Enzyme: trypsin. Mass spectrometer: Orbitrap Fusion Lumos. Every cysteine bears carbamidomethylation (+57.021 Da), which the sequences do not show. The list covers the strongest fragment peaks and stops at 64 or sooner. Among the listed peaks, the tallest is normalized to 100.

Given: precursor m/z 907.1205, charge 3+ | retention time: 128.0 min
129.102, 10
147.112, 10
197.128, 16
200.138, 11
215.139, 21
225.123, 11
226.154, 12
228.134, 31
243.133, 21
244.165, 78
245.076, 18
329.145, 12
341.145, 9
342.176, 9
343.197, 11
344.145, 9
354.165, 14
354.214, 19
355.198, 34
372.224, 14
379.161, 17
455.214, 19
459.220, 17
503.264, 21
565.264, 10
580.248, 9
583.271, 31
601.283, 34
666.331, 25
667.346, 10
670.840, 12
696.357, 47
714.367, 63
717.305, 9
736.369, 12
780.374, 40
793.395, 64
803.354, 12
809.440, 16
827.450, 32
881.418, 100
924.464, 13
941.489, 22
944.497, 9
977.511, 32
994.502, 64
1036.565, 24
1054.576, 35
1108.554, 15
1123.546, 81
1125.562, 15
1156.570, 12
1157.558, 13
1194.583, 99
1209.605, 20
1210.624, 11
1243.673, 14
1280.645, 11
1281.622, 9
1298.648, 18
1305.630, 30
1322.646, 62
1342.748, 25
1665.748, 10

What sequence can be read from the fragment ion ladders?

The precursor, m/z 907.1205 with charge state 3+, has neutral mass 2718.340 Da.

Here is the y series, read from the C-terminus and starting from water plus a proton (19.018):
y1 147.112: +128.094 = K
y2 244.165: +97.053 = P
y3 372.224: +128.059 = Q
y4 503.264: +131.040 = M
y5 666.331: +163.067 = Y
y6 780.374: +114.043 = N
y7 881.418: +101.044 = T
y8 994.502: +113.084 = L/I
y9 1123.546: +129.044 = E
y10 1194.583: +71.037 = A
y11 1322.646: +128.063 = Q
Subtracting the last y ion from MH+: 1396.70 = a gap of unknown composition

b ions, from the N-terminus, starting at a proton (1.007):
b2 243.133: +242.126 = a gap that may be E + L/I, or K + N (this step gives no order)
b ion 601.283: +358.150 = a gap of unknown composition
b ion 714.367: +113.084 = L/I
b ion 827.450: +113.083 = L/I
b ion 941.489: +114.039 = N
b ion 1054.576: +113.087 = L/I
b ion 1298.648: +244.072 = a gap that may be D + E, or M(+15.99) + P (this step gives no order)

b 1298.648 plus y 1322.646 differs from the neutral mass plus two protons by 99.06 = V

Result: [gap 242.126][gap 358.150]LLNL[gap 244.072]VQAELTNYMQPK, incomplete where a mass is shown. Each L may be isoleucine.

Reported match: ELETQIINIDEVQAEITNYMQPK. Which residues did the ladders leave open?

EL weighs 242.127, for the gap of 242.126.
ETQ weighs 358.149, for the gap of 358.150.
DE weighs 244.070, for the gap of 244.072.
Total: 2718.342 Da calculated, 2718.340 Da from the precursor.

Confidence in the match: near certain
Peak assignments:
881.418 y7
1194.583 y10
1123.546 y9
244.165 y2
994.502 y8
714.367 b6
1322.646 y11
696.357 b6-18
780.374 y6
1054.576 b9
355.198 y3-17
601.283 b5
827.450 b7
583.271 b5-18
228.134 IN internal
666.331 y5
1036.565 b9-18
941.489 b8
243.133 b2
215.139 a2
503.264 y4
354.214 y3-18
455.214 b4-18
1298.648 b11
245.076 DE internal
379.161 TNY internal
809.440 b7-18
372.224 y3
354.165 b3-18
924.464 b8-17
329.145 QAE internal
226.154 y2-18
343.197 TQI internal
225.123 b2-18
1280.645 b11-18
200.138 IN-28 internal
147.112 y1
129.102 y1-18
344.145 DEV internal
1281.622 b11-17